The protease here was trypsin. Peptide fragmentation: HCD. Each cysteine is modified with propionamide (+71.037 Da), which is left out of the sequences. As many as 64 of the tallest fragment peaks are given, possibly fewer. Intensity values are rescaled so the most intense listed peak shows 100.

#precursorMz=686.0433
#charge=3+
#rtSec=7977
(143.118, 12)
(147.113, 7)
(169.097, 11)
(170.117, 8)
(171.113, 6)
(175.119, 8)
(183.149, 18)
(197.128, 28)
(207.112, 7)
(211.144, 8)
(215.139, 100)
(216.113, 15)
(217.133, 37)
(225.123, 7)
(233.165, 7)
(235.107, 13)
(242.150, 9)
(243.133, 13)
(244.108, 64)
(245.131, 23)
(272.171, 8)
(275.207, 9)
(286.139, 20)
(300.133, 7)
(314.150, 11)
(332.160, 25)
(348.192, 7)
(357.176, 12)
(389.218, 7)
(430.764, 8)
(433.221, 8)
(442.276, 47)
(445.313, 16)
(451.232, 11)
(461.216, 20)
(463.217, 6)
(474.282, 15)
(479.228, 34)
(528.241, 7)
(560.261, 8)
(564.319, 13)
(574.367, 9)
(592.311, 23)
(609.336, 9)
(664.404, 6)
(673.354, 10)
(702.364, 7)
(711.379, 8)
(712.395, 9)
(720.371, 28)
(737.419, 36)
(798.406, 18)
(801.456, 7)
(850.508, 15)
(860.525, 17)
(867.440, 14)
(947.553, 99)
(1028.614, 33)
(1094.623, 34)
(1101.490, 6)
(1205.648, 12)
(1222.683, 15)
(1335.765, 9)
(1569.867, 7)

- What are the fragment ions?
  {"a2": 215.14, "y8": 947.55, "y6": 737.42, "y9": 1094.62, "int PFSF": 479.23, "int PFSFIQ": 720.37, "int PFS": 332.16, "int PFSFI": 592.31, "y4": 445.31, "y8(2+)": 474.28, "y7": 850.51, "y10": 1222.68, "b2": 243.13, "y10-17": 1205.65, "int PFS-18": 314.15, "int PIYEGL": 673.35, "y2": 275.21, "y11": 1335.77, "y13": 1569.87, "int SFI": 348.19, "y1": 147.11, "int FIQ": 389.22, "b2-18": 225.12, "int IYEG": 463.22}

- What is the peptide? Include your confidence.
  1. EIPFSFIQFPIYEGLKK 99%

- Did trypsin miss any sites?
  It contains 1, located after K16.